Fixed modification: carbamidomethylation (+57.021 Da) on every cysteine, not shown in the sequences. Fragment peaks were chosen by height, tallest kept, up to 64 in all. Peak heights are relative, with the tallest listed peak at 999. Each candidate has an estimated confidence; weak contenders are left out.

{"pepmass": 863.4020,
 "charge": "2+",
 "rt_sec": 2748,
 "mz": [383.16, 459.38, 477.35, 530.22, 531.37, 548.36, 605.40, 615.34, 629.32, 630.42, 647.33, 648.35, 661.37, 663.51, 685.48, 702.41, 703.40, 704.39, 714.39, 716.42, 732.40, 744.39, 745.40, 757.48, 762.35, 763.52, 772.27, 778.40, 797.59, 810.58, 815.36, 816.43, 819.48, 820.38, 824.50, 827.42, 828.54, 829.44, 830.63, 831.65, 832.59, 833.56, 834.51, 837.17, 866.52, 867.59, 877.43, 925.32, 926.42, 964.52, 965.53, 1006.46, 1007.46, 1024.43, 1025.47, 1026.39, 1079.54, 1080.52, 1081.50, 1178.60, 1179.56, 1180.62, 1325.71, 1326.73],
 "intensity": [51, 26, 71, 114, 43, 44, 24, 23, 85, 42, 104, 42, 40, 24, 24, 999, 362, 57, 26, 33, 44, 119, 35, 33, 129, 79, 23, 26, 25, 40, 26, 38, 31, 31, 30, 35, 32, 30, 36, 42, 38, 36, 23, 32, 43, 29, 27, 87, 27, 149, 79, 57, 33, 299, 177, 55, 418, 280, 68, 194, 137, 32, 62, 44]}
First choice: EAEAFVDVYPQSGGTR (prob. 98%)
Monoisotopic mass: 1724.8006 Da | Error: -6.4 ppm | Bond coverage: 7 of 15 | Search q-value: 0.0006 | Order not fixed by the main ion series: E1-A4, V8-Y9, S12-R16
Peak labels: y7 = 702.41, y10 = 1079.54, y7 isotope = 703.40, b9 = 1024.43, y10 isotope = 1080.52, y11 = 1178.60, b9 isotope = 1025.47, y9 = 964.52, y11 isotope = 1179.56, b7 = 762.35, b7-18 = 744.39, b5-18 = 530.22, b6 = 647.33, b6-18 = 629.32, y9 isotope = 965.53, y5 = 477.35, y12 = 1325.71, b9-18 = 1006.46, b4-18 = 383.16, b5 = 548.36, y12 isotope = 1326.73, b5-18 isotope = 531.37, b6 isotope = 648.35, b6-18 isotope = 630.42, b7-18 isotope = 745.40, b9-18 isotope = 1007.46, y6 = 605.40

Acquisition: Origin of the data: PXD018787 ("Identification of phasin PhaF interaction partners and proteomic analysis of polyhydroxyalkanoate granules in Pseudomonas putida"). The biological source of the sample is Pseudomonas putida KT2440. The study identifies proteins interacting with the PHA granule phasin PhaF in Pseudomonas putida KT2440 by His6-PhaF pull-down compared with no-bait controls on Ni-Sepharose. Separately, the PHA granule-associated proteome was determined using granules isolated by glycerol or sucrose gradient methods from cells grown under nitrogen-limited, PHA-accumulating conditions. Recorded for this sample: strain: KT2440; material: PHA granules; medium: M63 nitrogen-limited minimal medium with 15 mM sodium octanoate; time: 24 hours; extract: sucrose gradient granule isolation. The sample was digested using trypsin. Acquisition details: instrument LTQ Orbitrap Velos, fragmentation CID. Fragment m/z values are accurate only to about 0.5.